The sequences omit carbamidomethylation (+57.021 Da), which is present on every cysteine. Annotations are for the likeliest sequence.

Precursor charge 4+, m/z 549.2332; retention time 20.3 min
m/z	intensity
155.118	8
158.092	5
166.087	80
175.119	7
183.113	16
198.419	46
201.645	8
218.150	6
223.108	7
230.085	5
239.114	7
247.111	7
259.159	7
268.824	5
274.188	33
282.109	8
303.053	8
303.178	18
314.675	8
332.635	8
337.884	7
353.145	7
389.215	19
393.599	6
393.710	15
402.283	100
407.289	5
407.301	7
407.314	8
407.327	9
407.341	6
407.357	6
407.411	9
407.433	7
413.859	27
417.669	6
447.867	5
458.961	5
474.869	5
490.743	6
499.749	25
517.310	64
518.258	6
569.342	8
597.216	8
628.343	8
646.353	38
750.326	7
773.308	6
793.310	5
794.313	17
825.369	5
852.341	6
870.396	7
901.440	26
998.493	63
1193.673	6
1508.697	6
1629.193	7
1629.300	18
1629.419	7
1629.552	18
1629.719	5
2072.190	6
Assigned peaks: y3 at 402.283, y3++ at 201.645, y4 at 517.310, y4++ at 259.159, y5 at 646.353, b2 at 247.111, b6 at 773.308, y5-H2O at 628.343, y5-H2O++ at 314.675, y7-H3PO4++ at 393.710, y8-H3PO4 at 901.440, y9-H3PO4 at 998.493, y9-H3PO4++ at 499.749, b2-CH4SO at 183.113, internal HT at 239.114
ID: VM(+15.99)HTQCHSTPDS(+79.97)AEDVRK
Probability correct: 90%
Other possibilities: -
Modified residues: oxidation on M2 and phosphorylation on S12 | Elemental formula: C84H137N28O35PS2 | Calculated monoisotopic mass: 2192.8980 Da | Mass error: +2.6 ppm | Intensity explained: 43%

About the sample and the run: The sample was digested using trypsin. MS instrument: Q Exactive HF | fragmentation: CID.